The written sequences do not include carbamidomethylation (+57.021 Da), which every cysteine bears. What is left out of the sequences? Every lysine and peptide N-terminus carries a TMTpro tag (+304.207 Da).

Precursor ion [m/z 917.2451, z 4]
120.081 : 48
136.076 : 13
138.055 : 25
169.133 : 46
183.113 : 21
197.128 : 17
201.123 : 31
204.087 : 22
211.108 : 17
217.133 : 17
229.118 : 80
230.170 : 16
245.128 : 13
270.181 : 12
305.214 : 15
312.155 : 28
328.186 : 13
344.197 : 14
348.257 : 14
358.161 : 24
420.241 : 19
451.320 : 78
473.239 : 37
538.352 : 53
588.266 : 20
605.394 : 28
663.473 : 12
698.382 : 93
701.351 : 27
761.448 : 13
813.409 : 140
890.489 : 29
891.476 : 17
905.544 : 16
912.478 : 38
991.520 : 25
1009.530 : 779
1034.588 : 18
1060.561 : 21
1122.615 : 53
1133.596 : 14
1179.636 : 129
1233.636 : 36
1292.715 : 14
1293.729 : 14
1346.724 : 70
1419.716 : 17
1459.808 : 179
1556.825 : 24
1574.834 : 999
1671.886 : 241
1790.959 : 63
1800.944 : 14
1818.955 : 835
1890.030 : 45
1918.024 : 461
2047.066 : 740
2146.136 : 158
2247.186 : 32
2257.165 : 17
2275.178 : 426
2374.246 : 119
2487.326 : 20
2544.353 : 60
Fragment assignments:
* 120.081 = immonium F
* 169.133 = PV-CO internal
* 197.128 = PV internal
* 201.123 = ID-CO internal
* 217.133 = PF-CO internal
* 229.118 = ID internal
* 245.128 = PF internal
* 270.181 = VLG internal
* 305.214 = intact tag
* 312.155 = PVD internal
* 328.186 = VEV internal
* 344.197 = PFV internal
* 358.161 = EVE internal
* 420.241 = b1
* 451.320 = y1
* 473.239 = IDPF internal
* 538.352 = y2
* 698.382 = y3
* 701.351 = PFVEVE internal
* 813.409 = y4
* 891.476 = b6
* 912.478 = y5
* 991.520 = y6-H2O
* 1009.530 = y6
* 1122.615 = y7
* 1179.636 = y8
* 1233.636 = b9
* 1292.715 = y9
* 1293.729 = y9 M+1
* 1346.724 = b10
* 1459.808 = b11
* 1556.825 = b12-H2O
* 1574.834 = b12
* 1671.886 = b13
* 1790.959 = a14
* 1800.944 = b14-H2O
* 1818.955 = b14
* 1890.030 = a15
* 1918.024 = b15
* 2047.066 = b16
* 2146.136 = b17
* 2247.186 = a18
* 2257.165 = b18-H2O
* 2275.178 = b18
* 2374.246 = b19
* 2487.326 = b20
* 2544.353 = b21
Assignment: DSVLGDRGEIIDPFVEVEVIGLPVDCSK
Confidence: very strong, 99%
Alternatives: none
Formula: C150[13C]14H267N35[15N]4O52S; Precursor mass error: -0.2 ppm; Bond coverage: 21 of 27; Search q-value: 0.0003; Species: Rattus norvegicus

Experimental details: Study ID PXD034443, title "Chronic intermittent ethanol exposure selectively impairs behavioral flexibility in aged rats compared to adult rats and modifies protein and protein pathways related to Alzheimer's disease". The sample originates from Rattus norvegicus. Recorded for this sample: material: hippocampus; time: young adult (8 weeks old at start); tmt mix: ethanol gavage and water gavage rats; fraction: 20. Digest: trypsin. Instrument | Q Exactive HF.